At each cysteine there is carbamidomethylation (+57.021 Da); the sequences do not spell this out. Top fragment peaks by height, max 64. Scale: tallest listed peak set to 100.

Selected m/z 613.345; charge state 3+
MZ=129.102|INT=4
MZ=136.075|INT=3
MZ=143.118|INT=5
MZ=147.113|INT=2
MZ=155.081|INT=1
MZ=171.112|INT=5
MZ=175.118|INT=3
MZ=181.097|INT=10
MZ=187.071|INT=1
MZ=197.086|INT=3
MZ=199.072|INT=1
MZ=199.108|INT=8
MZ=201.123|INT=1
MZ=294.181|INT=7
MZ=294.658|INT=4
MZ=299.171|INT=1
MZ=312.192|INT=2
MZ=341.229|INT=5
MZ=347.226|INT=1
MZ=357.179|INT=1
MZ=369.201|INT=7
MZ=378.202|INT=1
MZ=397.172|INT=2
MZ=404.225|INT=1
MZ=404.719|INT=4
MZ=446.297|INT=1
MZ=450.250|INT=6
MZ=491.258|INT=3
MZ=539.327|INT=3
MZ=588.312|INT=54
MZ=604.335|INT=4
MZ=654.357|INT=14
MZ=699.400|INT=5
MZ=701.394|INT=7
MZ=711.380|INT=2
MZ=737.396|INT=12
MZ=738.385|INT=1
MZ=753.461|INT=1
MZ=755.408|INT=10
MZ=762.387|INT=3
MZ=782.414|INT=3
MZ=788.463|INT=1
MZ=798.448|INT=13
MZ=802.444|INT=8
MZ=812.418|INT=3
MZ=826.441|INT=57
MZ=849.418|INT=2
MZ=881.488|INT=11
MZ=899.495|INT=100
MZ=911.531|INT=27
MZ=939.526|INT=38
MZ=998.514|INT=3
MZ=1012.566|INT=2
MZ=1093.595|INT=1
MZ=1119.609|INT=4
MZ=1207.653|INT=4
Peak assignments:
171.112: internal PT-CO
175.118: y1
181.097: internal PT-H2O
199.108: internal PT
294.181: internal IPT-H2O
294.658: y6^2+
312.192: internal IPT
341.229: b3
369.201: b7-H2O^2+
378.202: b7^2+
404.225: y4
404.719: b8-H2O^2+
450.250: y9^2+
491.258: y5
539.327: b5
588.312: y6
654.357: b6
701.394: y7
737.396: b7-H2O
738.385: b7-NH3
755.408: b7
798.448: a8
802.444: y8
826.441: b8
881.488: y9-H2O
899.495: y9
911.531: a9
939.526: b9
1119.609: b11-H2O
Putative peptide: RAIPTDTAIPTIPSAASR
Chance of being right: 0.99
Elemental formula: C79H136N24O26 | Calculated mass: 1837.0058 Da | Backbone bonds with an ion: 12 of 17 | Taxon: Sordaria macrospora | Precursor neutral mass: 1837.013 Da | Residues whose order the peaks leave open: R1-I3, P4-T5, A15-S17

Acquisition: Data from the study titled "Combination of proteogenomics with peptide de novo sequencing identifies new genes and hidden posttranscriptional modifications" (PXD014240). The sample derives from Sordaria macrospora. Sample details: strain: R19027 (wild type); genotype: wild type; genome: PRJNA391581; material: mycelium; time: 7 days; medium: BMM liquid medium; method: trypsin digestion, pH 8. Enzymatic digestion was performed using trypsin.